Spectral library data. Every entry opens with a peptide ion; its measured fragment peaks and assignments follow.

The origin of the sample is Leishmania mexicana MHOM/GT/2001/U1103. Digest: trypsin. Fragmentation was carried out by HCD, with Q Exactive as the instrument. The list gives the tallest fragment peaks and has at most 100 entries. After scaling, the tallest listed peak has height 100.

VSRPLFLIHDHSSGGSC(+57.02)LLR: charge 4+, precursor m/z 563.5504
183.149 7 internal-PL-CO
190.098 4
197.128 19
199.180 7
207.113 6
211.144 6 internal-PL
225.097 26 internal-HS
225.121 6
233.165 4 internal-LF-CO
235.082 12
237.134 5
242.150 75
244.139 4 internal-SR
246.127 15 internal-C(+57.02)L-CO
248.070 4 internal-SC(+57.02)
251.150 14 internal-IH
253.093 79 internal-HD
261.159 6 internal-LF
262.139 5
263.178 7
271.176 13 y2-NH3
274.122 5 internal-C(+57.02)L
288.202 44 y2
292.131 4
305.091 5 internal-GSC(+57.02)
305.161 59
312.154 36
322.185 5
336.712 5
340.122 6
343.209 22 b3
358.216 5 internal-PLF
360.682 8
366.177 15 internal-IHD
372.140 29
377.217 13
390.152 7 internal-HDH
401.287 55 y3
407.256 4 b7^2
409.207 15
415.207 4
426.281 6
431.227 7
459.171 4
476.247 4
477.189 4
497.280 4
524.235 31
525.349 31 a5
529.274 18
544.295 5 y4-NH3
545.312 4
546.303 20
553.344 60 b5
561.315 47 y4
573.348 7
574.248 24
589.841 12 b10^2
601.348 4
605.345 5
623.305 11
624.301 6
644.366 7
648.350 20 y5
658.365 4 b11^2
658.872 4 b11^2+i
663.307 7 y12^2
669.632 4
672.420 55 a6
676.381 5
700.413 100 b6
705.377 29 y6
714.428 5
720.357 95
744.382 5 y7-H2O
745.371 5 y7-NH3
762.392 75 y7
785.503 53 a7
805.420 6
813.497 70 b7
827.511 5
831.413 6 y8-H2O
849.429 47 y8
883.416 23
898.586 20 a8
900.430 12
918.445 13 y9-H2O
926.580 33 b8
936.456 58 y9
954.461 5
955.468 7
1011.476 25
1053.588 4
1055.518 6 y10-H2O
1056.507 4 y10-NH3
1063.645 17 b9
1073.525 31 y10
1079.602 13
1178.680 36 b10
1188.544 14 y11
Conf.: very high